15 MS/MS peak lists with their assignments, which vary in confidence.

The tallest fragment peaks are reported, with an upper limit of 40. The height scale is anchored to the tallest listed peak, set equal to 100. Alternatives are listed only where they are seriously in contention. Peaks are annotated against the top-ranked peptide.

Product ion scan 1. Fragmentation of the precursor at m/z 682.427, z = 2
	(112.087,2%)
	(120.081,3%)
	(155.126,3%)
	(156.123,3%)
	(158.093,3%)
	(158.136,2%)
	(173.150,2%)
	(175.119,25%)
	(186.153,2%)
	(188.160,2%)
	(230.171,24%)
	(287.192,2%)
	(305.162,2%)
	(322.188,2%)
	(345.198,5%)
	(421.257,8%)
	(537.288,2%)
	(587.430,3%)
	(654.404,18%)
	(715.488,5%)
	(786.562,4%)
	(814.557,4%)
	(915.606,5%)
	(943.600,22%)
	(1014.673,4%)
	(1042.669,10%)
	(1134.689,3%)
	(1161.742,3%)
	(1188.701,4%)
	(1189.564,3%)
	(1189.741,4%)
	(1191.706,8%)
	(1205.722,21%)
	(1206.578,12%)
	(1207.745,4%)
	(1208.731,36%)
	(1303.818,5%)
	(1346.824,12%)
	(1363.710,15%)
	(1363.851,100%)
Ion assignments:
mz,ion
1363.851,prec
175.119,y1
230.171,tag ion
943.600,b4
1042.669,b5
421.257,y3
915.606,a4
715.488,b2
1189.741,b6
1014.673,a5
814.557,b3
786.562,a3
158.093,y1-17
587.430,b1
120.081,imm(F)
1161.742,a6
112.087,imm(R-17)
305.162,y2-17
322.188,y2
Likeliest peptide: [TMT6plex]-K[TMT6plex]QVEVFR
Certainty: 99%
Competing matches: none
Matched intensity: 58%; Order taken from the database: none

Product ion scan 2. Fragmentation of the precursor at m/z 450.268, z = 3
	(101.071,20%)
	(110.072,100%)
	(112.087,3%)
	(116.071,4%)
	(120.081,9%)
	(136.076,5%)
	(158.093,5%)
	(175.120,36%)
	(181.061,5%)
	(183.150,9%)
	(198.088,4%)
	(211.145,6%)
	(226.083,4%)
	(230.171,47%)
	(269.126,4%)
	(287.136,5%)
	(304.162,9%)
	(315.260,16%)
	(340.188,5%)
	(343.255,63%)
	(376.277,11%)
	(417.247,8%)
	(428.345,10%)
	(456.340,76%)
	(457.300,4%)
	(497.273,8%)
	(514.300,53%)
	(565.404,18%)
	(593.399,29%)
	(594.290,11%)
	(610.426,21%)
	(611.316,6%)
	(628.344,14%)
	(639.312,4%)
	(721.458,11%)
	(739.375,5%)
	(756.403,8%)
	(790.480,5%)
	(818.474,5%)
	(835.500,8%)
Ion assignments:
mz,ion
110.072,imm(H)
456.340,b2
343.255,b1
514.300,y4
230.171,tag ion
175.120,y1
593.399,b3
101.071,imm(Q)
565.404,a3
315.260,a1
628.344,y5
721.458,b4
428.345,a2
183.150,internal-PL-28
304.162,y2
497.273,y4-17
756.403,y6
835.500,b5
417.247,y3
611.316,y5-17
211.145,internal-PL
158.093,y1-17
739.375,y6-17
818.474,b5-17
287.136,y2-17
340.188,internal-PLE
112.087,imm(R-17)
Likeliest peptide: [TMT6plex]-LLHQNPLER
Certainty: 99%
Competing matches: none
Matched intensity: 87%; Order taken from the database: none

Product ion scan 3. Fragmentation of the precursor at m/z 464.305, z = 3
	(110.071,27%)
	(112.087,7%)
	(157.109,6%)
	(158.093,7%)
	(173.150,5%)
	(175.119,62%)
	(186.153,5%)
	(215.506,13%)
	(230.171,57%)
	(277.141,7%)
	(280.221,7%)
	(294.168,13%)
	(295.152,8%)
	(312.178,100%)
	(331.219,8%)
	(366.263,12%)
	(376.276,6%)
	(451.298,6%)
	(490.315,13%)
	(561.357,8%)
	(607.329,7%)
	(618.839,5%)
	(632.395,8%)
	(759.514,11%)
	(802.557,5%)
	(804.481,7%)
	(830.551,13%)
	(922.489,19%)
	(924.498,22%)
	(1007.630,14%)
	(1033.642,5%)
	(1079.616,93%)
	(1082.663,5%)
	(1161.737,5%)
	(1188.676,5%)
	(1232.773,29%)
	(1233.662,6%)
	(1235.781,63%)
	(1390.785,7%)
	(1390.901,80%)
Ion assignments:
mz,ion
1390.901,prec
230.171,tag ion
490.315,y3
830.551,b4
759.514,b3
632.395,y5
561.357,y4
804.481,y7
451.298,b5(2+)
376.276,y1
802.557,a4
Likeliest peptide: [TMT6plex]-K[TMT6plex]TAAAGGK[TMT6plex]
Certainty: 90%
Competing matches: none
Matched intensity: 27%; Order taken from the database: T2-A3

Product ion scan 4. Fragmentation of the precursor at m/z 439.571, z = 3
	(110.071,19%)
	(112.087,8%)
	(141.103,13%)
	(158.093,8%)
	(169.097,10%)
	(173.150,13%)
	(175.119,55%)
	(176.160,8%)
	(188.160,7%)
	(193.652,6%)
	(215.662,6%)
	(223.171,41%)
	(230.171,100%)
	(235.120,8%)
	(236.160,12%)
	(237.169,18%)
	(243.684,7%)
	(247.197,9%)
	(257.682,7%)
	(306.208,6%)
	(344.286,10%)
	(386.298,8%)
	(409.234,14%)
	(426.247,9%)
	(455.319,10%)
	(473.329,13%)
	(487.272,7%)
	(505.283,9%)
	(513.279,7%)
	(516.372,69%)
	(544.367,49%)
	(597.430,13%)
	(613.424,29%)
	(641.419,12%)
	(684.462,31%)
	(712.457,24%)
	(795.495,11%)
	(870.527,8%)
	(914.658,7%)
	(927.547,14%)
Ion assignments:
mz,ion
230.171,tag ion
175.119,y1
505.283,b3
426.247,y4
112.087,imm(R-17)
158.093,y1-17
487.272,b3-18
513.279,y5
Likeliest peptide: [TMT6plex]-STSTPTSPGPR
Certainty: 90%
Competing matches: none
Matched intensity: 28%; Order taken from the database: S1-S3, T4-T6, P8-P10

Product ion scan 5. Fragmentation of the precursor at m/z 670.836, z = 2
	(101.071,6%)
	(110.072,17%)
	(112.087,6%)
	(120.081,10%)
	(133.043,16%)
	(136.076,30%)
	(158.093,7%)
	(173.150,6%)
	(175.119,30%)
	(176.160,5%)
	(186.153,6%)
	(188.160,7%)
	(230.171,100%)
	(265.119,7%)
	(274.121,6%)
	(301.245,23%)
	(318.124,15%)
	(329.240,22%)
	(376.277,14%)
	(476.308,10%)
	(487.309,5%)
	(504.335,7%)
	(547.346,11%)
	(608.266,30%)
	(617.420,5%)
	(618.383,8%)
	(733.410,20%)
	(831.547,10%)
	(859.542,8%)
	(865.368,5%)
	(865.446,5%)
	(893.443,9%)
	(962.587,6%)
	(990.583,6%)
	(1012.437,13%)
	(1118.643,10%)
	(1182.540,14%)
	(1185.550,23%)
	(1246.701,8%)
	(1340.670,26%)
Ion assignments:
mz,ion
230.171,tag ion
175.119,y1
608.266,y4
1340.670,prec
301.245,a1
329.240,b1
733.410,b5
133.043,imm(C(cam))
318.124,y2-17
1012.437,y8
547.346,b3
120.081,imm(F)
476.308,b2
893.443,b6
618.383,b4
158.093,y1-17
112.087,imm(R-17)
865.368,y7
865.446,a6
Likeliest peptide: [TMT6plex]-VFAADC[Carbamidomethyl]LC[Carbamidomethyl]R
Certainty: 99%
Competing matches: none
Matched intensity: 64%; Order taken from the database: L7-C8

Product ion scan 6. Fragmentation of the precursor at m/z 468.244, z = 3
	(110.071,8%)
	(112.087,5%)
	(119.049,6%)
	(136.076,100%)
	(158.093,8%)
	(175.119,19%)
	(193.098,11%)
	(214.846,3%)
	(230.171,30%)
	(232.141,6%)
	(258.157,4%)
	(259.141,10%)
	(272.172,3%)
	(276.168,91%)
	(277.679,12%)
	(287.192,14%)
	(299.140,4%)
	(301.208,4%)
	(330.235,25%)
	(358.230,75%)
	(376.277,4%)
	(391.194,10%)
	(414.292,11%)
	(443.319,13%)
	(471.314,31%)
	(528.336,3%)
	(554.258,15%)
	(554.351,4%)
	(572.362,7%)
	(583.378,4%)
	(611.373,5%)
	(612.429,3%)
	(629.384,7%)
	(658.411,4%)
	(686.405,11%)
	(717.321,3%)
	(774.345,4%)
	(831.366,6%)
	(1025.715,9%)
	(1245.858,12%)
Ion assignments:
mz,ion
136.076,imm(Y)
276.168,y2
358.230,b2
471.314,b3
230.171,tag ion
330.235,a2
175.119,y1
554.258,y4
287.192,b1
443.319,a3
686.405,b6
391.194,y3
259.141,y2-17
158.093,y1-17
629.384,b5
572.362,b4
831.366,y7
611.373,b5-18
112.087,imm(R-17)
658.411,a6
554.351,b4-18
258.157,y2-18
774.345,y6
717.321,y5
Likeliest peptide: [TMT6plex]-GALTGGYYDTR
Certainty: 99%
Competing matches: none
Matched intensity: 83%; Order taken from the database: none

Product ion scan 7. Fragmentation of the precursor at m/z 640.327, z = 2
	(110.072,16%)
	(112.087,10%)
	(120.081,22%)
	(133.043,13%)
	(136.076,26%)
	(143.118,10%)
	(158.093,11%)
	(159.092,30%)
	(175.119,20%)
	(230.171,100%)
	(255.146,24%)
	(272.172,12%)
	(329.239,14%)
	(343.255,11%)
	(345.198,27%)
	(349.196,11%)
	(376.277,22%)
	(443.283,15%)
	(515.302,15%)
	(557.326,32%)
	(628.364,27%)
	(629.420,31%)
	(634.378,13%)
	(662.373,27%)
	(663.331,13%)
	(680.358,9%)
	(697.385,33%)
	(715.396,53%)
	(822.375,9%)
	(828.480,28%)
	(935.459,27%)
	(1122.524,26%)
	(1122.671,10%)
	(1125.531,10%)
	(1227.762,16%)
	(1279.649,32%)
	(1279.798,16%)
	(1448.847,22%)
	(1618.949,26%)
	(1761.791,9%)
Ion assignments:
mz,ion
230.171,tag ion
1279.649,prec
159.092,imm(W)
935.459,y7
662.373,b4
345.198,b1
255.146,y2-17
120.081,imm(F)
175.119,y1
515.302,b3
133.043,imm(C(cam))
634.378,a4
272.172,y2
158.093,y1-17
112.087,imm(R-17)
822.375,y6
Likeliest peptide: [TMT6plex]-DIGFWC[Carbamidomethyl]PR
Certainty: 99%
Competing matches: none
Matched intensity: 45%; Order taken from the database: W5-C6

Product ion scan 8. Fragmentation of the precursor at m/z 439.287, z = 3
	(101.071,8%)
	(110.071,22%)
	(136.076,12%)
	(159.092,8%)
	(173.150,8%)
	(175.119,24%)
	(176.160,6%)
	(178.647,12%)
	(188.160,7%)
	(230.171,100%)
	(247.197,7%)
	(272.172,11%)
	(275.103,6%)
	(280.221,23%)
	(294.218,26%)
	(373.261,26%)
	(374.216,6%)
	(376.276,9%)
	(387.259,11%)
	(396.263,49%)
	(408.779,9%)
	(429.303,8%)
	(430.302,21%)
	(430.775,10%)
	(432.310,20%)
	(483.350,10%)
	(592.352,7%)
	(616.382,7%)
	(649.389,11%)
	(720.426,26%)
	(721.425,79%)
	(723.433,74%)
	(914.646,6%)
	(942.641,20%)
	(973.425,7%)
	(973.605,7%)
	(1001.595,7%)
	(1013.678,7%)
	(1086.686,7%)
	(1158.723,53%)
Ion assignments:
mz,ion
230.171,tag ion
294.218,b1(2+)
175.119,y1
942.641,b4
101.071,imm(Q)
1013.678,b5
914.646,a4
374.216,y3
Likeliest peptide: [TMT6plex]-K[TMT6plex]IIEAQR
Certainty: 70%
Competing matches: [TMT6plex]-IK[TMT6plex]LEAQR (prob. 20%); something unlisted (prob. 10%)

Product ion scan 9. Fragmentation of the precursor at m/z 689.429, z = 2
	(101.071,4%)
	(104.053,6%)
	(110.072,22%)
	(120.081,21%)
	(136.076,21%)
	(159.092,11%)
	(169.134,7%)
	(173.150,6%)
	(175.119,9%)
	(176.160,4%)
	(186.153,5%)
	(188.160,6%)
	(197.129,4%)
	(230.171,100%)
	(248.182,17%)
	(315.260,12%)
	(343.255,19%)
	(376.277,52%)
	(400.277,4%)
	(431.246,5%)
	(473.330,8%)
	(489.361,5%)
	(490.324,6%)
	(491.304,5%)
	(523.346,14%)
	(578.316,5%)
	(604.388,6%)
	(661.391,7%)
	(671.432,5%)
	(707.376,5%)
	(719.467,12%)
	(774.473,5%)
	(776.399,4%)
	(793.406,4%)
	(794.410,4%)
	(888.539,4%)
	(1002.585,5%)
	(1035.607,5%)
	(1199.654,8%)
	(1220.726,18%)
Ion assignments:
mz,ion
230.171,tag ion
376.277,y1
120.081,imm(F)
343.255,b1
315.260,a1
661.391,b4
604.388,y3
490.324,b2
491.304,y2
774.473,b5
1002.585,b7
1035.607,y7
888.539,y6
Likeliest peptide: [TMT6plex]-LFGNILDK[TMT6plex]
Certainty: 99%
Competing matches: none
Matched intensity: 53%; Order taken from the database: G3-N4

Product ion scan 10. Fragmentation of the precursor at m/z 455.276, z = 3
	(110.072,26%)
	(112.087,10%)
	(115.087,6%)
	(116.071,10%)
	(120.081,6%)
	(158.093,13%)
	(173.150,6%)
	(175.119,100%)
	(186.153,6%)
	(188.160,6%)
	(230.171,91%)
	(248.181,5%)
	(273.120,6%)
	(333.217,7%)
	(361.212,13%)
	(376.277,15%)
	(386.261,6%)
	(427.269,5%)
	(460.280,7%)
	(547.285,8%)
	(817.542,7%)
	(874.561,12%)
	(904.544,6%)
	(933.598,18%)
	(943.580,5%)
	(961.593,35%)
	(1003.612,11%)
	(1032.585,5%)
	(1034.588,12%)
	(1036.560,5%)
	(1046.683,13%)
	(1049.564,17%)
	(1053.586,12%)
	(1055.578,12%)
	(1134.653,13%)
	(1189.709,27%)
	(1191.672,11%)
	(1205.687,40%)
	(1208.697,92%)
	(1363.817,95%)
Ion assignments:
mz,ion
175.119,y1
1363.817,prec
230.171,tag ion
961.593,b5
1189.709,b7
933.598,a5
158.093,y1-17
361.212,b1
874.561,b4
1003.612,y7
112.087,imm(R-17)
547.285,y5
460.280,b2
817.542,b3
333.217,a1
904.544,y6
273.120,y2-17
943.580,b5-18
Likeliest peptide: [TMT6plex]-MVK[TMT6plex]GSIDR
Certainty: 99%
Competing matches: none
Matched intensity: 59%; Order taken from the database: I6-D7

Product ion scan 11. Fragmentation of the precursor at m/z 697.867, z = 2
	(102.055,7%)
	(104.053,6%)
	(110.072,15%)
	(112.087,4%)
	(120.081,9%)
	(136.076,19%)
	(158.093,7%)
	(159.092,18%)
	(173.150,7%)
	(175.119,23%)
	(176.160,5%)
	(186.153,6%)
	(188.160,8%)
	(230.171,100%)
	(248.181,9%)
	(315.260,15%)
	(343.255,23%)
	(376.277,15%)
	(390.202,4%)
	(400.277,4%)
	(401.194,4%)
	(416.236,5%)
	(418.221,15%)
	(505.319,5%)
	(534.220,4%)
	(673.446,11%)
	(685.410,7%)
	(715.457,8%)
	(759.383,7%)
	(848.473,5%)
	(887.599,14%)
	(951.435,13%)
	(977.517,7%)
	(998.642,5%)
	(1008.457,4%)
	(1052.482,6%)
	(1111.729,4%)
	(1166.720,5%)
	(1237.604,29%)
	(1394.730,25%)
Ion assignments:
mz,ion
230.171,tag ion
1394.730,prec
175.119,y1
343.255,b1
136.076,imm(Y)
159.092,imm(W)
418.221,y3
315.260,a1
951.435,y8
158.093,y1-17
685.410,b5
102.055,imm(E)
977.517,b7
1052.482,y9
848.473,b6
534.220,internal-PSGYE
112.087,imm(R-17)
401.194,y3-17
Likeliest peptide: [TMT6plex]-LTPSGYEWGR
Certainty: 99%
Competing matches: none
Matched intensity: 62%; Order taken from the database: P3-G5, W8-G9

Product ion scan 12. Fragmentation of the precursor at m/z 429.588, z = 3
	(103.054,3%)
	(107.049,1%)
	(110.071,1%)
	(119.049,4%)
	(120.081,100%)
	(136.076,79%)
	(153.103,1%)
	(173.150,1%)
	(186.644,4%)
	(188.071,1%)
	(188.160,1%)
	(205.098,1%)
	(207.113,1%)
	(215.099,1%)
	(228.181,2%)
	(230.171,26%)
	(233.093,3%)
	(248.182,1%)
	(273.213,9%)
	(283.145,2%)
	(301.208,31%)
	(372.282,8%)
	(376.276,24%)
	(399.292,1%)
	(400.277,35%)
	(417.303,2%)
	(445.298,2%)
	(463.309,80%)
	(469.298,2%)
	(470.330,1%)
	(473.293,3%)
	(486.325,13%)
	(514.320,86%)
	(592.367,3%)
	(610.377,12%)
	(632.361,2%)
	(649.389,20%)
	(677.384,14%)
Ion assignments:
mz,ion
120.081,imm(F)
514.320,b3
463.309,y2
136.076,imm(Y)
400.277,b2
301.208,b1
230.171,tag ion
376.276,y1
649.389,a4
677.384,b4
486.325,a3
610.377,y3
273.213,a1
372.282,a2
592.367,y3-18
445.298,y2-18
Likeliest peptide: [TMT6plex]-AVNYFSK[TMT6plex]
Certainty: 99%
Competing matches: none
Matched intensity: 93%; Order taken from the database: none

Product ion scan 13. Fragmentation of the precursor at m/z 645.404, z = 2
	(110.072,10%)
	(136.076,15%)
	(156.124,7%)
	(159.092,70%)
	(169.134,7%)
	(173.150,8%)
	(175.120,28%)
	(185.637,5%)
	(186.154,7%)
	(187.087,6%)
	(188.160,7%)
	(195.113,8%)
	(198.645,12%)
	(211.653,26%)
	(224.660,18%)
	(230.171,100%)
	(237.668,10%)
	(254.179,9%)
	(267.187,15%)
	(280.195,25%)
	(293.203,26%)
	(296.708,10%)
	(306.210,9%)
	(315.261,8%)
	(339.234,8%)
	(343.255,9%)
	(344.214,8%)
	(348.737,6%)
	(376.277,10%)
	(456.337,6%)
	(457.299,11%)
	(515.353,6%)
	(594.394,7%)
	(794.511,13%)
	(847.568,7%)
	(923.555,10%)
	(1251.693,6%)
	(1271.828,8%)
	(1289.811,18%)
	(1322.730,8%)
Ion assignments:
mz,ion
230.171,tag ion
376.277,y1
343.255,b1
315.261,a1
456.337,b2
Likeliest peptide: [TMT6plex]-ILAC[Carbamidomethyl]GVAK[TMT6plex]
Certainty: 90%
Competing matches: none
Matched intensity: 23%; Order taken from the database: A3-A7

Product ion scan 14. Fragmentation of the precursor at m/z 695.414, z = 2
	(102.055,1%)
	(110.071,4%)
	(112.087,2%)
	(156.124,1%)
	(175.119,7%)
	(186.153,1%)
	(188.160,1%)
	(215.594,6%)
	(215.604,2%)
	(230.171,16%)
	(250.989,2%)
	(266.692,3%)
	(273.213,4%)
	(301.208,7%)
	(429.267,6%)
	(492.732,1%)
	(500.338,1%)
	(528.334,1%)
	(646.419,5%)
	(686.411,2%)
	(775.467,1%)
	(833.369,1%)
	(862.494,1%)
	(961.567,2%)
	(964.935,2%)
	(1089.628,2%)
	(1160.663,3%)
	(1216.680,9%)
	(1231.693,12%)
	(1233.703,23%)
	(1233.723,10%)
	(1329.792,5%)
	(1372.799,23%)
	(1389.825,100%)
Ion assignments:
mz,ion
1389.825,prec
230.171,tag ion
301.208,b1
175.119,y1
429.267,b2
646.419,y4
273.213,a1
1089.628,y8
686.411,prec-18(2+)
112.087,imm(R-17)
961.567,y7
500.338,a3
528.334,b3
775.467,y5
862.494,y6
102.055,imm(E)
Likeliest peptide: [TMT6plex]-AQVSEGK[TMT6plex]GR
Certainty: 90%
Competing matches: none
Matched intensity: 59%; Order taken from the database: G6-G8

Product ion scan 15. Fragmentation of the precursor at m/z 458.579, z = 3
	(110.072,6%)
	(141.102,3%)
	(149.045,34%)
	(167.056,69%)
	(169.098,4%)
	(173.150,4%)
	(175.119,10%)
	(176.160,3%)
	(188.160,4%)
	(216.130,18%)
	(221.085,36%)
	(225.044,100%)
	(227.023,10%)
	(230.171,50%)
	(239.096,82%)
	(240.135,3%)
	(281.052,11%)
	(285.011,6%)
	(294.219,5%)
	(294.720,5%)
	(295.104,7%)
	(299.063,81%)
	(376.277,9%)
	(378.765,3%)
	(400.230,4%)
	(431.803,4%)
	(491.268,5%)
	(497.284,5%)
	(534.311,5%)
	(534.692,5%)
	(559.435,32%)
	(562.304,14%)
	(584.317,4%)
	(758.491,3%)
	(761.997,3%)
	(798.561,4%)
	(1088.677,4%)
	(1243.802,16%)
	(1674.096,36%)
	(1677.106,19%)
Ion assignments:
mz,ion
230.171,tag ion
562.304,b4
175.119,y1
497.284,y5
491.268,b3
534.311,a4
584.317,y6
400.230,y4
Likeliest peptide: [TMT6plex]-SSSALDSPAGPR
Certainty: 90%
Competing matches: none
Matched intensity: 13%; Order taken from the database: S1-S3, L5-D6, A9-P11

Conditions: The sample was obtained from Homo sapiens. Digestion protease: trypsin. The mass spectrometer was Q Exactive HF-X. Fragments with a clear isotope pattern were recalculated as singly charged ions.